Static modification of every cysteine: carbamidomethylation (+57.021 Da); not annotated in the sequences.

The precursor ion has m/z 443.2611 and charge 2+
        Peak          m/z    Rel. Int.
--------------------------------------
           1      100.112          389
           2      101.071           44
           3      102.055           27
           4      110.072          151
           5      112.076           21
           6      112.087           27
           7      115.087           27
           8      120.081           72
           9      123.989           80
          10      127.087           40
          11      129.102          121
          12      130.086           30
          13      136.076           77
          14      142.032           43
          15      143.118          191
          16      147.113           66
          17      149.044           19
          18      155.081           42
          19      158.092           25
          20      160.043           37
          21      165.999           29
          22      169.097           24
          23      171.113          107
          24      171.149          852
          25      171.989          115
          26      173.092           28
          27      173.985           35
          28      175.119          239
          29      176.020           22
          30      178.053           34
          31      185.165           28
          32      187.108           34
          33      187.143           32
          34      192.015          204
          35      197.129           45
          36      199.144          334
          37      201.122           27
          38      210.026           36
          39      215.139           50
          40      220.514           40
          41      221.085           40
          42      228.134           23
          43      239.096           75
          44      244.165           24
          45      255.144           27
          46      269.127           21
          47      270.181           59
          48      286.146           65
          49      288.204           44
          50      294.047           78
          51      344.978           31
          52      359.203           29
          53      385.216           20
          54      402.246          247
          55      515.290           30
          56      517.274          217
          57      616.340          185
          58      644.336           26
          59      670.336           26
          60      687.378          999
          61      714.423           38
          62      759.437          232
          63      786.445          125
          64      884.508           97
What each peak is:
- y1, 175.119
- y3, 402.246
- y4, 517.274
- y5, 616.340
- y6, 687.378
- y7, 786.445
- b2, 199.144
- b3, 270.181
- y1-NH3, 158.092
- y3-NH3, 385.216
- a2, 171.149
- internal VA-CO, 143.118
- internal VA, 171.113
- internal VQ, 228.134
- imm Q, 101.071
- imm R-NH3, 112.087
Ranking:
1. VVAVDVQR	secure, 99%
Modified residues: none; Calculated mass: 884.5080 Da; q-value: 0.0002; Precursor neutral mass: 884.508 Da

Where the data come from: Proteins were cut into peptides with trypsin. Note that the instrument was Orbitrap Fusion. Fragments with a clear isotope pattern were recalculated as singly charged ions.